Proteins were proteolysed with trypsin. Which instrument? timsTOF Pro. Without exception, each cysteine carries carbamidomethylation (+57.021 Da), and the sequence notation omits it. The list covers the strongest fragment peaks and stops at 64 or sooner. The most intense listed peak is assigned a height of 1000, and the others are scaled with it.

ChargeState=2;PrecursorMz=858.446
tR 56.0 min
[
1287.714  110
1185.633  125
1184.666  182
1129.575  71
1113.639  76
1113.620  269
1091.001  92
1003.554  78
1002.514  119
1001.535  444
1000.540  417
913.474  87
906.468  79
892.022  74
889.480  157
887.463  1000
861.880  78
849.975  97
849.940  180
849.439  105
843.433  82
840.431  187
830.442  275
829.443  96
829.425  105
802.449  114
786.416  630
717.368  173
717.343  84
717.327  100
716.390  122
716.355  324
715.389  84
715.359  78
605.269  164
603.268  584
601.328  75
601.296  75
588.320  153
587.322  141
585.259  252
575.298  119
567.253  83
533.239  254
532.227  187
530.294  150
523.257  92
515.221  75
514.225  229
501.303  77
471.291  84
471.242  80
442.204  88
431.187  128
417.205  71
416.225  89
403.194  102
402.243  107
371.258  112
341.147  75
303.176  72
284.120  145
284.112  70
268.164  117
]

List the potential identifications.
#1 DPAFTALLTAQGQVQR - 99%

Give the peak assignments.
303.176: y2, 402.243: y3, 530.294: y4, 587.322: y5, 715.389: y6, 786.416: y7, 887.463: y8, 1000.540: y9, 1113.639: y10, 1184.666: y11, 284.120: b3, 431.187: b4, 532.227: b5, 603.268: b6, 716.355: b7, 829.443: b8, 1001.535: b10, 1129.575: b11, 514.225: b5-H2O, 585.259: b6-H2O, 403.194: a4, 849.439: precursor-H2O++, 849.940: precursor-NH3++, 601.328: int(PAFTAL)

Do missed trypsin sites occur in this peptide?
None present.

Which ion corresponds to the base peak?
The signal at m/z 887.463 is annotated y8: the last 8 residues (TAQGQVQR), charge 1+.

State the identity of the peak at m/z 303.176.
The signal at m/z 303.176 is annotated y2: the last 2 residues (QR), charge 1+.

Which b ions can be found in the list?
b3, b4, b5, b6, b7, b8, b10 and b11.